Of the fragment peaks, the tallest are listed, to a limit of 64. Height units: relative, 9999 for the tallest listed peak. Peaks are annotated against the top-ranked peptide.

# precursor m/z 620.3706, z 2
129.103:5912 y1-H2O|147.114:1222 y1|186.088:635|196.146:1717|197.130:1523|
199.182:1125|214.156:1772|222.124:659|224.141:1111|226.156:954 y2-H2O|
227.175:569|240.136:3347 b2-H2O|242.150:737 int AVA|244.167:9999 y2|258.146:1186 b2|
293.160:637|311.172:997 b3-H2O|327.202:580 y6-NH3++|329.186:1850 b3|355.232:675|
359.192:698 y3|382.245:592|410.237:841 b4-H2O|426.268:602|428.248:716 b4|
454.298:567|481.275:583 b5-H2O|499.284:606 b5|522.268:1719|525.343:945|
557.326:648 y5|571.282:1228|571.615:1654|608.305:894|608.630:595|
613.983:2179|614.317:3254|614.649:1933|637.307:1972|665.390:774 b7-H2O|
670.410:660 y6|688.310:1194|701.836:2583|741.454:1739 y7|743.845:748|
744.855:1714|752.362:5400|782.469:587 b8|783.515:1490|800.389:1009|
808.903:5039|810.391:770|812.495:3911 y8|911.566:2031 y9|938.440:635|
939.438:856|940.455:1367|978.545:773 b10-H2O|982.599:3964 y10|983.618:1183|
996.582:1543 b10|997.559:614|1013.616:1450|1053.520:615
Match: EKAVAALVVDPK
How sure: 99%
Formula: C56H98N14O17
Calculated mass: 1238.7234 Da
Explained intensity: 46%
Cleavages seen: 10 of 11
Source protein: PRC-barrel domain protein (DEACI_0527, A0A8S0VVP1)
Location: 33-44
Protein's organism: Acididesulfobacillus acetoxydans

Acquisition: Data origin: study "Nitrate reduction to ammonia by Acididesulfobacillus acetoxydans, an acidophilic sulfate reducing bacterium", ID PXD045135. The sample comes from Acididesulfobacillus acetoxydans. Acididesulfobacillus acetoxydans, an acidophilic sulfate reducer, was grown with nitrate or sulfate as electron acceptor to find enzymes of dissimilatory nitrate reduction to ammonium. Comparative proteomics of four biological replicates per condition was performed. Conditions of this sample: strain: DSM 29876; material: cells; medium: anoxic basal medium with glycerol and yeast extract; time: mid-exponential phase; treatment: nitrate as electron acceptor (20 mM nitrate). Digestion enzyme: trypsin. The instrument in this experiment was Orbitrap Exploris 480; ions were fragmented by HCD.